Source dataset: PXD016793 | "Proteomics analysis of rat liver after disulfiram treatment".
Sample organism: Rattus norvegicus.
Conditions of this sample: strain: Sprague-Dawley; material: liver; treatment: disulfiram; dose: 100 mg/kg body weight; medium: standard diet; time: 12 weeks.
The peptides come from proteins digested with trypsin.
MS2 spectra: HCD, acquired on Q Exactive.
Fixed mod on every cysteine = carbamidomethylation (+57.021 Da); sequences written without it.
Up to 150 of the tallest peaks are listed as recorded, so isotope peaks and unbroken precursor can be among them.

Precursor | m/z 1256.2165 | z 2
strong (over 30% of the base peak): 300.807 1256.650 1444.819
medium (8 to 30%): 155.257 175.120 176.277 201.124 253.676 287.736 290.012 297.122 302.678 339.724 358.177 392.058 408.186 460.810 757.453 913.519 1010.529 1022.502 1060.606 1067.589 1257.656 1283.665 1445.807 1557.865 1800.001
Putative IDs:
* NKDQLLELIGDVIFGVPSVIVSR	probable, 90%
Modified residues: none
Calculated mass: 2510.4108 Da
Bond coverage: 7 of 22
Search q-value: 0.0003
Residues whose order the peaks leave open: N1-D3, Q4-L6, E7-L8, G10-I13, F14-V16, P17-S22
Labelled peaks:
- y1, 175.120
- y7, 757.453
- y10, 1060.606
- y14, 1444.819
- y15, 1557.865
- y17, 1800.001
- b3, 358.177
- b9, 1067.589